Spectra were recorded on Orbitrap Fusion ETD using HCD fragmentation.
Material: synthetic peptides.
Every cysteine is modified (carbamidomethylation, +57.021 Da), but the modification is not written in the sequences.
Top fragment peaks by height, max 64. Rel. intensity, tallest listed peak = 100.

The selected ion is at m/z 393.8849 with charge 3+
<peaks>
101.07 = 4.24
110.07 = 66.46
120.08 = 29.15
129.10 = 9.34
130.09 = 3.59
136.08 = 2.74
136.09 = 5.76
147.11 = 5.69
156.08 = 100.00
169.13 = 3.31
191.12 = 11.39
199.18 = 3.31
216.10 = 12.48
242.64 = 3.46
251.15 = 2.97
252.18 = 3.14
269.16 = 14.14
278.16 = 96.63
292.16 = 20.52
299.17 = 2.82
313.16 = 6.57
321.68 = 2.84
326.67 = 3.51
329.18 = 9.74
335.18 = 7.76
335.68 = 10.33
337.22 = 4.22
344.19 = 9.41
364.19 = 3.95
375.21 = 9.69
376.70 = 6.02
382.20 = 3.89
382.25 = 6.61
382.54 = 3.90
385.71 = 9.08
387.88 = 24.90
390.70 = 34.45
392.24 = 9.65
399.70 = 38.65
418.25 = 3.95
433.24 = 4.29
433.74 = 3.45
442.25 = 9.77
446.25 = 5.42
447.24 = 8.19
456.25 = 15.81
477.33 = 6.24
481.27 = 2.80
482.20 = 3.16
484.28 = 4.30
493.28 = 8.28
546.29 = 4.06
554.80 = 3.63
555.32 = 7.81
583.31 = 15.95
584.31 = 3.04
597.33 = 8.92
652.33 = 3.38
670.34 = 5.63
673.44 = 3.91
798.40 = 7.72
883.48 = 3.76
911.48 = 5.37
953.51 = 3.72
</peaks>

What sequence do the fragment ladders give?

The precursor sits at m/z 393.8849 with charge 3+, so the neutral mass is 1178.633 Da.

y ladder (C-terminus first), start = water + proton (19.018):
y1 156.08: +137.06 = H
y2 269.16: +113.08 = L/I
y 597.33: +328.17 = a gap of unknown composition
Intact peptide (MH+) less the final y ion: 582.31 = a gap of unknown composition

Here is the b series, read from the N-terminus and starting from a proton (1.007):
b 375.21: +374.20 = a gap of unknown composition
b 446.25: +71.04 = A
b 583.31: +137.06 = H
b 670.34: +87.03 = S
b 798.40: +128.06 = Q
b 911.48: +113.08 = L/I
The whole peptide (MH+ - H2O) lies 250.15 above the last b ion, matching a gap consistent with H + L/I

So far the sequence reads <gap 374.20>AHSQLLH, with masses in place of the unread parts. Each L may be isoleucine.

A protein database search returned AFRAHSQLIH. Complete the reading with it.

AFR accounts for the 374.20 gap (calc. 374.207).
Calculated mass 1178.631 Da; observed 1178.633 Da.

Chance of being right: 0.99
Fragment matches: 156.08 is y1+ | 110.07 is imm H | 399.70 is b7++ | 390.70 is b7-H2O++ | 120.08 is imm F | 387.88 is precursor-H2O+++ | 292.16 is b5++ | 583.31 is b5+ | 456.25 is b8++ | 269.16 is y2+ | 216.10 is internal-SQ | 191.12 is a2+ | 335.68 is b6++ | 329.18 is internal-SQL | 375.21 is b3+ | 597.33 is y5+ | 493.28 is y4-NH3+ | 447.24 is b8-H2O++ | 555.32 is a5+ | 798.40 is b7+ | 670.34 is b6+ | 446.25 is b4+ | 911.48 is b8+ | 101.07 is imm Q | 546.29 is y9-NH3++ | 418.25 is a4+ | 883.48 is a8+ | 554.80 is y9++ | 326.67 is b6-H2O++ | 652.33 is b6-H2O+ | 584.31 is b5+ 13C | 251.15 is y2-H2O+ | 299.17 is y5++ | 481.27 is y8++